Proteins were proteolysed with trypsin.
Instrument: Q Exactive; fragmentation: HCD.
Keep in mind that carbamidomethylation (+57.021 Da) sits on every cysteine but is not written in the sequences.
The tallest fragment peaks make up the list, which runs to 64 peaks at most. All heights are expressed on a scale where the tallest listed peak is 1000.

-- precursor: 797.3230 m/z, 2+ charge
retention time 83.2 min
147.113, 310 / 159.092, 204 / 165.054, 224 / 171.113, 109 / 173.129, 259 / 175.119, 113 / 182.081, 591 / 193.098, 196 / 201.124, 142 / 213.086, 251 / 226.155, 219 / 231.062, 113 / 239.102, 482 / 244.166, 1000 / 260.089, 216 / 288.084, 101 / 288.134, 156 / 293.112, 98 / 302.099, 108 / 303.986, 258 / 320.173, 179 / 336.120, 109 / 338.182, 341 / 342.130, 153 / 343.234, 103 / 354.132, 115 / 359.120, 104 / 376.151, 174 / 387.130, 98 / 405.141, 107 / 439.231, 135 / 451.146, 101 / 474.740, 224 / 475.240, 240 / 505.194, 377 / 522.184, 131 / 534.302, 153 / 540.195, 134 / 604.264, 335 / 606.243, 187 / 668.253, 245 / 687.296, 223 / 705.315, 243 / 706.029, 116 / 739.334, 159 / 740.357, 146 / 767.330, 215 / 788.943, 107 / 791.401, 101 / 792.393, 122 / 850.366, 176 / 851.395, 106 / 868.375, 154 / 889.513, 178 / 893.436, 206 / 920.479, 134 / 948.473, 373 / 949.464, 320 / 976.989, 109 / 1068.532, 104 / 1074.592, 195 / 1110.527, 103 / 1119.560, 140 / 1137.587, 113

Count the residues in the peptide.
13 amino acid residues.

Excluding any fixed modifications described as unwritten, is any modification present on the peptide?
Nope.

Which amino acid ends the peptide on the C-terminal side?
That is tyrosine (Y).

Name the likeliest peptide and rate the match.
YPDYEVTWADDGY
Estimated confidence: 99%
Not ruled out: none in contention

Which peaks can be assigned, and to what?
159.092	imm W
182.081	y1
239.102	y2
288.084	int. DDG
302.099	int. ADD
336.120	y3-H2O
354.132	y3
359.120	int. ADDG
376.151	b3
451.146	y4-H2O
505.194	int. PDYE
522.184	y5-H2O
540.195	y5
604.264	int. PDYEV
668.253	b5
705.315	int. PDYEVT
739.334	a6
767.330	b6
850.366	b7-H2O
868.375	b7

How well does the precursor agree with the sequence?
Referenced to the computed m/z of 797.3226, the error is +0.5 ppm.

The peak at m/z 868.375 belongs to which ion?
What appears at m/z 868.375 is b7, namely the first 7 residues (YPDYEVT), charge 1+.